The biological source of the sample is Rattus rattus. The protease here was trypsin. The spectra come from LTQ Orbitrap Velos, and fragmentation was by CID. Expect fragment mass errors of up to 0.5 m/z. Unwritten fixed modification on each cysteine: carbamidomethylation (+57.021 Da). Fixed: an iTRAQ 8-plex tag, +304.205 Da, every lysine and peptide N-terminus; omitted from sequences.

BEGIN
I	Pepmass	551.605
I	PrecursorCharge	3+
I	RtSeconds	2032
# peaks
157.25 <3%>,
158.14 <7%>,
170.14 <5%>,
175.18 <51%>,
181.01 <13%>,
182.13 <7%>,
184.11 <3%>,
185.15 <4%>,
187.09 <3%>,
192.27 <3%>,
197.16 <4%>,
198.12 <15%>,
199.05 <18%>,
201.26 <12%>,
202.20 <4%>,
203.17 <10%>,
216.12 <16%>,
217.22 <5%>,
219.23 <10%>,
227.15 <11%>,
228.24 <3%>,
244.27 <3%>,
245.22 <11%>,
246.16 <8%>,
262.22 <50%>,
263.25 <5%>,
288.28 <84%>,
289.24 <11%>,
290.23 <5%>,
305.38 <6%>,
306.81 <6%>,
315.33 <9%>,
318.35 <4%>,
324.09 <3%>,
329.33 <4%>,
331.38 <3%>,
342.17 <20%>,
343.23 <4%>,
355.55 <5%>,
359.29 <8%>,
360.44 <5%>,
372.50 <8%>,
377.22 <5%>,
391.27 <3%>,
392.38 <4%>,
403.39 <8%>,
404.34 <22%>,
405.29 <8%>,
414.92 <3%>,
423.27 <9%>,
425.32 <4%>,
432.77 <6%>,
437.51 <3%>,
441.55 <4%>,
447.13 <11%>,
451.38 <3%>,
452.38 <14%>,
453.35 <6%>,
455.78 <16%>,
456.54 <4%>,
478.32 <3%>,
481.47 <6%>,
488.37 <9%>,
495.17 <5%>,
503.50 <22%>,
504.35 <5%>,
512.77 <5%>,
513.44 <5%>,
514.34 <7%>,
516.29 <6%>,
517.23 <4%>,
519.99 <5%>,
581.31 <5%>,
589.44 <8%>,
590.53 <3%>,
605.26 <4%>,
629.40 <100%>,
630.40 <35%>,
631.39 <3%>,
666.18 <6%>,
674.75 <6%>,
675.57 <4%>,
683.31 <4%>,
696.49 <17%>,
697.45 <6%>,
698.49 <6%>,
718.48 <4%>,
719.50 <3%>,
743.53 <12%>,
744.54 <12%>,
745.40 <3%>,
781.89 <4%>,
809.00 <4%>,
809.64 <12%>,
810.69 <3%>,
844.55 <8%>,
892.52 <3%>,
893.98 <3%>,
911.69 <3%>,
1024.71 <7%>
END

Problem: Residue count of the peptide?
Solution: Length: 11 residues.

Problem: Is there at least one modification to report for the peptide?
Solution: Yes, the peptide has oxidation on M1.

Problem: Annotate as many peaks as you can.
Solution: 175.18 is y1 +R; 288.28 is y2 +I; 403.39 is y3 +D; 629.40 is y5 +PE; 315.33 is y5^2; 743.53 is y6 +N; 844.55 is y7 +T; 452.38 is b1 +M[Oxidation]; 581.31 is b2 +E; 696.49 is b3 +D; 809.64 is b4 +L; 455.78 is b5^2 +T; 1024.71 is b6 +N; 157.25 is y1-18; 514.34 is y4-18; 447.13 is b5-18^2; 630.40 is y5 isotope; 697.45 is b3 isotope; 810.69 is b4 isotope

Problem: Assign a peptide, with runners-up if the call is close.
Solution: M[Oxidation]EDLTNPEDIR - 0.99

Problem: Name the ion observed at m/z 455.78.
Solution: That peak, m/z 455.78, is b5^2: the first 5 residues (MEDLT), charge 2+.

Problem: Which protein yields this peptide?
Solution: BMS1 ribosome biogenesis factor (Bms1, A0A096MJ94, Rattus norvegicus), residues 261 to 271.

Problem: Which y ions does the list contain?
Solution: y1, y2, y3, y5, y6 and y7.

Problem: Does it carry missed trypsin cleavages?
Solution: There are none.